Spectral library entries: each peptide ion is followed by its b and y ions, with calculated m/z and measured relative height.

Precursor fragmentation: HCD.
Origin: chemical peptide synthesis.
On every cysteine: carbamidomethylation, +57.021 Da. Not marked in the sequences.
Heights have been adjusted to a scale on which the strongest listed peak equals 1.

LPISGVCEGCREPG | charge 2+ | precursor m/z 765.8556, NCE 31
173.092 0.20 y2
211.144 0.65 b2
324.228 0.17 b3
411.260 0.14 b4
458.236 0.05 y4
468.282 0.06 b5
482.684 0.03 y8++
532.218 0.01 y9++
567.350 0.10 b6
604.245 0.04 y11++
615.292 0.03 b11++
618.266 0.04 y5
660.787 0.04 y12++
675.288 0.23 y6
679.813 0.16 b12++
709.314 0.88 y13++
727.381 0.01 b7
728.340 0.01 b13++
804.331 0.14 y7
856.423 0.04 b8
964.361 0.57 y8
1063.430 0.14 y9
1120.451 0.43 y10
1207.483 1.00 y11
1229.577 0.02 b11
1320.567 0.33 y12
1358.619 0.07 b12
1417.620 0.05 y13

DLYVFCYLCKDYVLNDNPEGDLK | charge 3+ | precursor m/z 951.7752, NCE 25
147.113 0.09 y1
229.118 0.29 b2
260.197 0.20 y2
329.674 0.01 y6++
375.224 0.05 y3
386.695 0.01 y7++
392.182 0.74 b3
432.245 0.15 y4
491.250 0.37 b4
501.230 0.05 y9++
557.772 0.20 y10++
561.288 0.03 y5
607.307 0.07 y11++
638.318 0.09 b5
658.341 0.52 y6
681.815 0.03 b10++
688.838 0.03 y12++
739.328 0.70 b11++
772.384 0.30 y7
798.349 0.10 b6
810.399 0.07 y14++
820.860 0.25 b12++
870.394 0.18 b13++
887.411 0.39 y8
890.415 0.10 y15++
926.936 0.02 b14++
946.957 0.06 y16++
961.412 0.08 b7
1001.453 1.00 y9
1028.488 0.09 y17++
1041.471 0.02 b16++
1074.496 0.09 b8
1098.492 0.07 b17++
1108.504 0.15 y18++
1114.537 0.95 y10
1182.038 0.37 y19++
1213.606 0.22 y11
1231.572 0.15 y20++
1234.527 0.04 b9
1313.104 0.04 y21++
1362.622 0.03 b10
1376.669 0.05 y12
1477.649 0.32 b11
1491.696 0.02 y13
1640.712 0.13 b12
1739.781 0.09 b13
1852.865 0.02 b14

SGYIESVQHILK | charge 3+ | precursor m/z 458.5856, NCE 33
145.061 0.57 b2
147.113 0.77 y1
187.144 0.08 y3++
260.197 0.44 y2
308.124 0.56 b3
319.703 0.02 y5++
369.237 0.09 y6++
373.281 0.27 y3
412.753 0.26 y7++
421.208 0.04 b4
477.274 0.26 y8++
510.340 0.48 y4
533.816 0.26 y9++
638.398 0.43 y5
643.859 0.02 y11++
737.467 0.26 y6
824.499 1.00 y7
953.541 0.86 y8
1066.625 0.11 y9

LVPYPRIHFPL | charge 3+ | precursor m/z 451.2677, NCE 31
132.102 0.01 y1
213.160 0.16 b2
229.155 1.00 y2
376.223 0.08 y3
440.264 0.04 y7++
521.795 0.02 y8++
570.322 0.11 y9++
570.329 0.11 b5
879.520 0.51 y7
1042.583 0.06 y8

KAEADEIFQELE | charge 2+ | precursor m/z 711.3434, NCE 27
148.060 0.55 y1
200.139 0.02 b2
261.145 0.90 y2
329.182 0.07 b3
379.190 0.03 b7++
390.187 0.13 y3
400.219 0.07 b4
452.724 0.20 b8++
515.246 0.12 b5
516.753 0.36 b9++
518.246 0.22 y4
581.275 0.82 b10++
637.817 0.05 b11++
644.289 0.17 b6
665.314 0.10 y5
757.373 0.90 b7
778.398 0.01 y6
904.441 0.52 b8
1032.500 0.40 b9
1161.542 1.00 b10
1274.626 0.09 b11

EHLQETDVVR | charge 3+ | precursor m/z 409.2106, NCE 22
175.119 0.13 y1
187.132 0.04 y3++
244.645 0.04 y4++
254.629 0.01 b4++
267.109 0.10 b2
274.187 0.42 y2
295.169 0.08 y5++
319.151 0.05 b5++
369.674 0.06 b6++
373.256 0.51 y3
380.193 0.15 b3
427.188 0.01 b7++
480.261 0.01 y8++
488.283 1.00 y4
508.251 0.24 b4
589.330 0.31 y5
637.294 0.35 b5
718.373 0.05 y6
738.342 0.03 b6
853.369 0.11 b7

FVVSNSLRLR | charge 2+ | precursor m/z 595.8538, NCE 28
175.119 0.70 y1
247.144 1.00 b2
288.203 0.11 y2
346.213 0.16 b3
379.735 0.06 y6++
423.251 0.12 y7++
433.245 0.06 b4
444.304 0.02 y3
472.785 0.56 y8++
522.320 0.15 y9++
557.388 0.05 y4
644.420 0.06 y5
758.463 0.08 y6
845.495 0.23 y7
903.505 0.19 b8
944.564 0.24 y8
1016.589 0.26 b9

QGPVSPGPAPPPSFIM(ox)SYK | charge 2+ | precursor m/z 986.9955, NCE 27
147.113 0.02 y1
186.087 0.02 b2
283.140 0.04 b3
310.176 0.03 y2
382.208 0.10 b4
397.208 0.06 y3
469.241 0.35 b5
543.270 0.01 y9++
544.244 0.07 y4
566.293 0.04 b6
591.797 0.12 y10++
623.315 0.07 b7
657.328 0.03 y5
675.842 0.04 y12++
704.352 0.03 y13++
720.367 0.01 b8
752.879 0.92 y14++
791.405 0.31 b9
796.395 0.35 y15++
804.396 0.02 y6
888.457 0.03 b10
891.428 0.02 y7
894.455 0.22 y17++
922.966 0.06 y18++
985.510 0.01 b11
988.481 0.05 y8
1085.534 0.15 y9
1169.595 0.01 b13
1182.586 1.00 y10
1253.623 0.03 y11
1316.663 0.02 b14
1350.676 0.17 y12
1407.698 0.12 y13
1429.747 0.02 b15
1504.750 0.84 y14
1576.783 0.01 b16
1591.782 0.14 y15
1690.851 0.01 y16

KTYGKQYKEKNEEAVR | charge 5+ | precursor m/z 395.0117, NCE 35
137.597 0.01 y2++
173.116 0.02 y3++
175.119 0.66 y1
230.150 0.02 b2
274.187 0.66 y2
289.668 0.01 b5++
333.187 0.01 b8+++
345.224 1.00 y3
359.180 0.01 y6++
393.213 0.01 b3
423.227 0.04 y7++
435.229 0.03 b7++
450.235 0.06 b4
465.241 0.01 y11+++
474.267 0.22 y4
487.749 0.02 y8++
499.928 0.01 b12+++
526.946 0.04 y13+++
551.796 0.04 y9++
563.798 0.02 b9++
581.300 0.03 y14+++
603.310 0.11 y5
633.328 0.03 y10++
697.357 0.02 y11++
717.353 0.10 y6
845.448 0.03 y7
869.452 0.01 b7
974.490 0.03 y8
1102.585 0.01 y9

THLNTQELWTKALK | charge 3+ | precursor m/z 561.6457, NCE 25
147.113 0.18 y1
239.114 0.62 b2
260.197 0.04 y2
280.692 0.03 y5++
284.148 0.03 b5++
331.234 0.09 y3
348.177 0.11 b6++
352.198 0.17 b3
373.732 0.19 y6++
412.698 0.23 b7++
430.274 0.24 y7++
459.329 0.09 y4
466.241 0.10 b4
469.241 0.03 b8++
494.795 0.07 y8++
558.824 0.03 y9++
560.377 0.41 y5
567.289 0.12 b5
609.348 0.07 y10++
612.804 0.02 b10++
666.370 0.21 y11++
676.852 0.01 b11++
695.347 0.18 b6
712.370 0.14 b12++
722.912 1.00 y12++
746.456 0.65 y6
768.912 0.11 b13++
791.441 0.02 y13++
824.390 0.47 b7
859.540 0.21 y7
937.474 0.17 b8
988.583 0.16 y8
1116.641 0.01 y9
1123.553 0.03 b9
1217.689 0.01 y10
1224.601 0.01 b10